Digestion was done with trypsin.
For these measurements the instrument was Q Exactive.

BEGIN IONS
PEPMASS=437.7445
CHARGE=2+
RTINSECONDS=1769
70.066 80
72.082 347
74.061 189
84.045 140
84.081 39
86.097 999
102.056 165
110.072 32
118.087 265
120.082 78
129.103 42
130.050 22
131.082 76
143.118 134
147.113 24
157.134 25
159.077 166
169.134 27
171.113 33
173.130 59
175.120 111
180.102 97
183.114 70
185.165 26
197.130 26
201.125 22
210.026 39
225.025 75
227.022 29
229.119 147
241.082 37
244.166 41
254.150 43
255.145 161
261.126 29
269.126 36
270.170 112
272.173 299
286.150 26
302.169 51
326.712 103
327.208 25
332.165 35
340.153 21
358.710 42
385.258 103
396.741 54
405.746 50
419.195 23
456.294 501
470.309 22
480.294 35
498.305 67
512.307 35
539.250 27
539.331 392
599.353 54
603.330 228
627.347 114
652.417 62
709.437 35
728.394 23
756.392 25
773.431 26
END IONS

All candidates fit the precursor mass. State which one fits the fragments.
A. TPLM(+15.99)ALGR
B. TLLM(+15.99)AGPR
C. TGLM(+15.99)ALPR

The answer is TGLM(+15.99)ALPR, option C. b and y ion matches: 2 for A, 3 for B and 10 for C.

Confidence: confident
Fragment ions: Imm-L/I (86.10); y4 (456.29); y5-64 (539.33); y2 (272.17); y5 (603.33); a1 (74.06); b2 (159.08); y2-17 (255.15); internal GL-28 (143.12); y5-64^2 (270.17); y1 (175.12); y3 (385.26); y6-64^2 (326.71); Imm-P (70.07); a2 (131.08); y6-64 (652.42); y5^2 (302.17); precursor-64^2 (405.75); b3-18 (254.15); y6^2 (358.71); a3 (244.17); y7-64 (709.44); internal LM(+15.99)A (332.17); internal GL (171.11); internal LM(+15.99) (261.13); y7 (773.43); b4 (419.20)